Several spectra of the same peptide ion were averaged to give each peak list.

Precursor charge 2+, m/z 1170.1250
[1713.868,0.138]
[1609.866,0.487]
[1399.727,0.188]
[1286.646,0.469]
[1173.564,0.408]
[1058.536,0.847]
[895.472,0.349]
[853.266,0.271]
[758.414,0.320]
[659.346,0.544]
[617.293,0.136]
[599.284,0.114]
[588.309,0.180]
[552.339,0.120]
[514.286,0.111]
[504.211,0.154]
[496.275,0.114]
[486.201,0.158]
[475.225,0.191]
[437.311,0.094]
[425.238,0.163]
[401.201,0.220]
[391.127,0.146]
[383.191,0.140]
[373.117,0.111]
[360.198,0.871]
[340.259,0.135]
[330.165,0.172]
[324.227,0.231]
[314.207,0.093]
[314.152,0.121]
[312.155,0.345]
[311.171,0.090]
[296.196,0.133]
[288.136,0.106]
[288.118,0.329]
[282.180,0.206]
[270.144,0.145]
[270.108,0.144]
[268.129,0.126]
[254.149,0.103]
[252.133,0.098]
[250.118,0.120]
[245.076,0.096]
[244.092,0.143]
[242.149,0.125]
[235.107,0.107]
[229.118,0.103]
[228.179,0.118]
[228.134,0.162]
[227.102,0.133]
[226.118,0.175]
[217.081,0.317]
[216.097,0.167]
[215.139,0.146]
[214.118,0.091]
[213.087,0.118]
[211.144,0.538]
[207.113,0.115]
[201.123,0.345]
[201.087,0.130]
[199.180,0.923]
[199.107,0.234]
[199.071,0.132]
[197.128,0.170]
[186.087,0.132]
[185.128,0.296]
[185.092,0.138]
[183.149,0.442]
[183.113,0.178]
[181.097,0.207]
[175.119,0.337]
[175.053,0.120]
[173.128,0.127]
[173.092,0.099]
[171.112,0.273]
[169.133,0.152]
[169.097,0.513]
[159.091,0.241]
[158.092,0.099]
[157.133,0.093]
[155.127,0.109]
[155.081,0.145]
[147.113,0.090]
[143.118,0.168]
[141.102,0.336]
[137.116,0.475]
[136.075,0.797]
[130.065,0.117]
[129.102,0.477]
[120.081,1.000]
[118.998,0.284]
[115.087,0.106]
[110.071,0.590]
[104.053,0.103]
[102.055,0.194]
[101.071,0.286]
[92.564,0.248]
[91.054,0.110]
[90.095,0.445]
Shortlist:
1. LLLSEACPLILDYHVALDNAR, 99%
Formula: C105H171N27O31S; Explained intensity: 42%; Cleavages seen: 13 of 20; Source protein: Adenylosuccinate synthetase (purA, P0A7D4); Protein positions: 98-118; Organism: Escherichia coli
Peaks accounted for:
- E immonium, 102.055
- H immonium, 110.071
- Y immonium, 136.075
- y1-NH3, 158.092
- y1, 175.119
- a2, 199.180
- internal-SEA-H2O, 270.108
- internal-SEA, 288.118
- internal-LLS-H2O, 296.196
- internal-LSE-H2O, 312.155
- internal-CPL, 314.152
- internal-LLS, 314.207
- internal-PLI, 324.227
- internal-LSE, 330.165
- b3, 340.259
- y3, 360.198
- internal-SEAC, 391.127
- internal-LSEA, 401.201
- internal-PLIL, 437.311
- y4, 475.225
- internal-PLILD, 552.339
- y5, 588.309
- y6, 659.346
- y7, 758.414
- y8, 895.472
- y9, 1058.536
- y10, 1173.564
- y11, 1286.646
- y12, 1399.727
- y14, 1609.866

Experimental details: The analysed material came from Escherichia coli. Peptide fragmentation: HCD.